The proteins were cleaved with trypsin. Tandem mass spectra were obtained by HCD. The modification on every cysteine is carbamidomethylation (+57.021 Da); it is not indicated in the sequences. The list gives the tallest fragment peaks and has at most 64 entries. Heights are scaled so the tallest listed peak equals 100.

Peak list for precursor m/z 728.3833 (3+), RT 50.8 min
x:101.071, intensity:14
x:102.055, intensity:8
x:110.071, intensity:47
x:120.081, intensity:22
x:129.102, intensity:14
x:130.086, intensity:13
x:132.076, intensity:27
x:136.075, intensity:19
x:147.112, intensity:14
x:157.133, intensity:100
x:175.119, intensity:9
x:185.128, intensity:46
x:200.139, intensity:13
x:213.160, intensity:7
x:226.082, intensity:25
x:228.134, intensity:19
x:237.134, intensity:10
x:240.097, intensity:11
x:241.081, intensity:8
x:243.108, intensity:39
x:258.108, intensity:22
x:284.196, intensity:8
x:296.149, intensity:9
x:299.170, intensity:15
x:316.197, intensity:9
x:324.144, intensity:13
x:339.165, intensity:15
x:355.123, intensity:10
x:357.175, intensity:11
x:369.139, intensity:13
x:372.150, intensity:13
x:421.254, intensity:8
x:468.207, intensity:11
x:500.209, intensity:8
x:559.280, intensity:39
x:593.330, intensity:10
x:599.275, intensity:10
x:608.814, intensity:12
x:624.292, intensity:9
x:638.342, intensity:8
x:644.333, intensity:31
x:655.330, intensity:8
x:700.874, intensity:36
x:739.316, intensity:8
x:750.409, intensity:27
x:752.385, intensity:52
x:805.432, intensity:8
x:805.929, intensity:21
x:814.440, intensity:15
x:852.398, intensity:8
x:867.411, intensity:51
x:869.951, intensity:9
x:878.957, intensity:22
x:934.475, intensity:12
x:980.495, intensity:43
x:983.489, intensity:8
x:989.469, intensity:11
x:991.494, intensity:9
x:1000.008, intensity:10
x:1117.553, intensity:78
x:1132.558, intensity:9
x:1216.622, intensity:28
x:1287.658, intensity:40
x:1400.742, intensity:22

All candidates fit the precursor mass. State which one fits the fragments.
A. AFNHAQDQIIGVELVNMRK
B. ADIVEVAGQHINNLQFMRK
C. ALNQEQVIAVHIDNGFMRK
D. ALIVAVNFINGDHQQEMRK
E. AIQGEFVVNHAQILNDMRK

Answer: C (ALNQEQVIAVHIDNGFMRK). Matching b and y ions: 1 for A, 1 for B, 19 for C, 3 for D and 3 for E.

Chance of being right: 0.99
Fragment ions: 101.071 Imm-Q; 102.055 Imm-E; 110.071 Imm-H; 120.081 Imm-F; 129.102 y1-H2O; 130.086 y1-NH3; 147.112 y1; 157.133 a2; 185.128 b2; 200.139 LN-CO internal; 213.160 VI internal; 228.134 LN internal; 237.134 VH internal; 240.097 QE-H2O internal; 243.108 NQ internal; 258.108 QE internal; 284.196 VIA internal; 299.170 b3; 339.165 EQV-H2O internal; 357.175 EQV internal; 372.150 NQE internal; 421.254 IAVH internal; 500.209 NQEQ internal; 559.280 y9++; 608.814 y10++; 638.342 y5; 644.333 y11++; 700.874 y12++; 750.409 y13++; 752.385 y6; 805.432 y14-H2O++; 805.929 y14-NH3++; 814.440 y14++; 867.411 y7; 869.951 y15-H2O++; 878.957 y15++; 934.475 y16-NH3++; 980.495 y8; 991.494 y17-NH3++; 1000.008 y17++; 1117.553 y9; 1216.622 y10; 1287.658 y11; 1400.742 y12